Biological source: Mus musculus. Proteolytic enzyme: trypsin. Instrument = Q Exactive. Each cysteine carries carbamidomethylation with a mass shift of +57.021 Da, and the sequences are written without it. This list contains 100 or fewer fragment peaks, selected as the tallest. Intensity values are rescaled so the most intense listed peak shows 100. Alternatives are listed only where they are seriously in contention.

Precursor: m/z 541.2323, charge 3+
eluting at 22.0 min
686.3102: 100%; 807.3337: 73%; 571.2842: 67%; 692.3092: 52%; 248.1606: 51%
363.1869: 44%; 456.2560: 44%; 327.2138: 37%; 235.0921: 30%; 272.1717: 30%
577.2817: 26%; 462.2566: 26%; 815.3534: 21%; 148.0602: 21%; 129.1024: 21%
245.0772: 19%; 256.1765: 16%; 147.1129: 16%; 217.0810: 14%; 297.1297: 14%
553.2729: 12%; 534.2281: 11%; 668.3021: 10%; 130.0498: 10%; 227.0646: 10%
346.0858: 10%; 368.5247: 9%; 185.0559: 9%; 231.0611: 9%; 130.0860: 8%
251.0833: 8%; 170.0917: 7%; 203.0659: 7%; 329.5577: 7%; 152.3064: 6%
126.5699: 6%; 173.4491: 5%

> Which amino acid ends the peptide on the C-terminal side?
Lysine (K).

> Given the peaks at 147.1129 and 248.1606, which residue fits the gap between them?
The residue matching the gap of 101.0477 is threonine (T), residue mass 101.0477.

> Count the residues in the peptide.
14 residues long.

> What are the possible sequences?
RVAEDDEDDDVDTK - firm

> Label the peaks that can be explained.
* 129.1024 = y1-18
* 130.0860 = y1-17
* 147.1129 = y1
* 203.0659 = int(DD-28)
* 217.0810 = int(DT)
* 227.0646 = int(ED-18)
* 231.0611 = int(DD)
* 245.0772 = int(ED)
* 248.1606 = y2
* 256.1765 = b2
* 327.2138 = b3
* 346.0858 = int(DDD)
* 363.1869 = y3
* 456.2560 = b4
* 462.2566 = y4
* 553.2729 = b5-18
* 571.2842 = b5
* 577.2817 = y5
* 668.3021 = b6-18
* 686.3102 = b6
* 692.3092 = y6
* 807.3337 = y7
* 815.3534 = b7

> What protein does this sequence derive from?
Prothymosin alpha (Ptma, P26350), residues 90 to 103 (not unique: other genes encoding it, 1).

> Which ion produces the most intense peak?
The annotation at m/z 686.3102 is b6, which stands for the first 6 residues (RVAEDD), charge 1+.

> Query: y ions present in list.
y1, y2, y3, y4, y5, y6 and y7.

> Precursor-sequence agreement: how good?
0.0 ppm, based on a calculated m/z of 541.2323.